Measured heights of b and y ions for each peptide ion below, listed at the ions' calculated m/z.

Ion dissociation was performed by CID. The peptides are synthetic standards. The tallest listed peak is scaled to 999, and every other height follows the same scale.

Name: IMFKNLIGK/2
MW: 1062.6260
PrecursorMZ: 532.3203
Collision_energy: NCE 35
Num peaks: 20
204.134 140 y(2)
215.655 10 y(4)++
245.132 160 b(2)
272.676 20 y(5)++
317.218 70 y(3)
336.724 10 y(6)++
374.215 20 b(6)++
392.200 40 b(3)
410.258 529 y(7)++
430.302 40 y(4)
475.778 709 y(8)++
520.295 40 b(4)
544.345 190 y(5)
634.338 30 b(5)
672.440 220 y(6)
747.422 100 b(6)
819.509 999 y(7)
860.506 210 b(7)
917.528 80 b(8)
950.549 90 y(8)

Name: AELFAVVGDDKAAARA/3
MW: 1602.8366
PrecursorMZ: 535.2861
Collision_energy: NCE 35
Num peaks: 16
201.087 90 b(2)
314.171 60 b(3)
351.698 20 y(7)++
388.230 20 y(4)
409.212 30 y(8)++
437.723 110 y(9)++
459.267 30 y(5)
461.239 30 b(4)
487.257 130 y(10)++
572.309 330 y(12)++
631.345 30 b(6)
645.844 360 y(13)++
702.389 999 y(7)
730.413 30 b(7)
757.902 20 b(15)++
766.907 10 y(15)++

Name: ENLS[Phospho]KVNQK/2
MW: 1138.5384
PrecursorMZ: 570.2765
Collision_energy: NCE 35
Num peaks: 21
244.093 280 b(2)
275.171 180 y(2)
326.639 120 b(5)++
357.177 170 b(3)
376.173 40 b(6)++
389.214 999 y(3)
392.192 110 y(6)++
433.194 50 b(7)++
448.734 190 y(7)++
488.283 619 y(4)
497.224 410 b(8)++
505.755 579 y(8)++
524.175 360 b(4)
616.378 360 y(5)
652.270 60 b(5)
751.339 260 b(6)
783.376 190 y(6)
865.382 240 b(7)
896.460 210 y(7)
993.440 200 b(8)
1010.503 40 y(8)